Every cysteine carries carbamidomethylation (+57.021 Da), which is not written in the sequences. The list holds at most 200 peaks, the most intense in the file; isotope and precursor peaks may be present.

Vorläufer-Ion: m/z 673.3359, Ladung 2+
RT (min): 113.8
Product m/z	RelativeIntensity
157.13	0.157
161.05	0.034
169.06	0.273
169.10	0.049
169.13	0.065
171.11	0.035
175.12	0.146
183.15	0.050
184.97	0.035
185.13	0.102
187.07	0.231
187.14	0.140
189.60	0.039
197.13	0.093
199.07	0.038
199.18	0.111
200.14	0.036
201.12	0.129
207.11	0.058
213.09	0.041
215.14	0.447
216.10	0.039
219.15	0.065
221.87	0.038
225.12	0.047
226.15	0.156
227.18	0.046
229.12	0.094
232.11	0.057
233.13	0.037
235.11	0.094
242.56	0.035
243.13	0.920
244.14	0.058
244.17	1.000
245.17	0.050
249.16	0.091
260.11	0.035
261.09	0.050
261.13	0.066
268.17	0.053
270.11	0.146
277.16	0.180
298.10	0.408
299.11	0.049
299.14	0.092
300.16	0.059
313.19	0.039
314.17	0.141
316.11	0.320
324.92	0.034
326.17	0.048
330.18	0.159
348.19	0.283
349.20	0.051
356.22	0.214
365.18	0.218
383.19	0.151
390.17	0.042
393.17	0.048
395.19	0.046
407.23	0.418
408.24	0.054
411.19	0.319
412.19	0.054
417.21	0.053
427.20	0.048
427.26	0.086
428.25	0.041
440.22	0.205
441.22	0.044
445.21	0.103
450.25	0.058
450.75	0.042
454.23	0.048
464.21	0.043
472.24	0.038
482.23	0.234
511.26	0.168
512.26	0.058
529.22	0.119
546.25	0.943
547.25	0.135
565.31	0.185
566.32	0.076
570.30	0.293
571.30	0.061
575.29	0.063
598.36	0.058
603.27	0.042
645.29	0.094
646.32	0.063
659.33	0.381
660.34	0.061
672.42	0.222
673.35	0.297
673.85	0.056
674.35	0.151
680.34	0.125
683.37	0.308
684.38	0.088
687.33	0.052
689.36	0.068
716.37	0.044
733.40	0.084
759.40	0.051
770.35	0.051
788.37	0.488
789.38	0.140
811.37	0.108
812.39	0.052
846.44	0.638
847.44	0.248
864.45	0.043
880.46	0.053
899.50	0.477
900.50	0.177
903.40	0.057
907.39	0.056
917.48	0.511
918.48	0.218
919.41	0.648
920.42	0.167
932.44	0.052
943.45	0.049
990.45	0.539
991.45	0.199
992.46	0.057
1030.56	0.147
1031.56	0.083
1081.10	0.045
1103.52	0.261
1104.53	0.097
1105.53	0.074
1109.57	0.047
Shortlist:
1) EGELAYIYYPK - very strong
Modifications: none | Formula: C65H92N12O19 | Calculated monoisotopic mass: 1344.6602 Da | Mass error: -2.2 ppm | Explained intensity: 36% | Cleavages seen: 8 of 10 | Protein's organism: Aquifex aeolicus
Annotated peaks: b2-H2O = 169.06, b2 = 187.07, y2-H2O = 226.15, y2 = 244.17, y2 iso1 = 245.17, b3-H2O = 298.10, b3-H2O iso1 = 299.11, internal GEL = 300.16, internal ELA = 314.17, b3 = 316.11, internal LAY = 348.19, internal LAY iso1 = 349.20, y3 = 407.23, y3 iso1 = 408.24, b4-H2O = 411.19, b4-H2O iso1 = 412.19, internal YIY = 440.22, b5-H2O = 482.23, internal AYIY = 511.26, internal AYIY iso1 = 512.26, y4 = 570.30, y4 iso1 = 571.30, b6-H2O = 645.29, y5 = 683.37, y5 iso1 = 684.38, y6 = 846.44, y6 iso1 = 847.44, y7 = 917.48, y7 iso1 = 918.48, y8 = 1030.56, y8 iso1 = 1031.56

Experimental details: Sample species: Aquifex aeolicus. The sample: strain: VF5; material: cells; medium: SME mineral medium with thiosulfate under H2/CO2; time: late exponential phase; extract: total protein extract (5% SDS), S-Trap digestion. Enzyme: trypsin. Run on Q Exactive, fragmented with HCD.